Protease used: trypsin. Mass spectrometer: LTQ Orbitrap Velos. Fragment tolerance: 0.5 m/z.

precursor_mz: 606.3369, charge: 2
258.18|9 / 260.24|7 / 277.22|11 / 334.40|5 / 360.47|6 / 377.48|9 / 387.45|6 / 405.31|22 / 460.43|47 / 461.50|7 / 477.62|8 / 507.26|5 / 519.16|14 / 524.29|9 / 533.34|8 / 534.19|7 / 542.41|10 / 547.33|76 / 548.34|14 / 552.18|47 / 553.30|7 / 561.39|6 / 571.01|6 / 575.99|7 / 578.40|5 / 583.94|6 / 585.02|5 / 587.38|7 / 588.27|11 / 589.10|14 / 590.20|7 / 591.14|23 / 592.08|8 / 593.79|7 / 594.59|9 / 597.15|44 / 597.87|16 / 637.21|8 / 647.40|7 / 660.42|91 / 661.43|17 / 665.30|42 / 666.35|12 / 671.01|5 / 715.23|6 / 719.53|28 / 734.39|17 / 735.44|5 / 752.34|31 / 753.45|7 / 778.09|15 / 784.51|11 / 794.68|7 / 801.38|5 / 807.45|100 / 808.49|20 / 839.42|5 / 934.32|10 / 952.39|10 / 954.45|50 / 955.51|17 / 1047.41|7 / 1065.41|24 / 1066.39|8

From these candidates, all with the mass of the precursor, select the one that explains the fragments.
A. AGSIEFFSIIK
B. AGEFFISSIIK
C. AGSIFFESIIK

The peptide is AGEFFISSIIK (B). Matched fragment ions of the b and y series: 9 for A, 17 for B and 9 for C.

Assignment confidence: high, 99%
Labelled peaks:
m/z 258.18: b3
m/z 260.24: y2
m/z 460.43: y4
m/z 461.50: y4 isotope
m/z 542.41: y9++
m/z 547.33: y5
m/z 548.34: y5 isotope
m/z 552.18: b5
m/z 553.30: b5 isotope
m/z 597.15: p-H2O++
m/z 647.40: b6-H2O
m/z 660.42: y6
m/z 661.43: y6 isotope
m/z 665.30: b6
m/z 666.35: b6 isotope
m/z 734.39: b7-H2O
m/z 735.44: b7-H2O isotope
m/z 752.34: b7
m/z 753.45: b7 isotope
m/z 807.45: y7
m/z 808.49: y7 isotope
m/z 839.42: b8
m/z 952.39: b9
m/z 954.45: y8
m/z 955.51: y8 isotope
m/z 1065.41: b10
m/z 1066.39: b10 isotope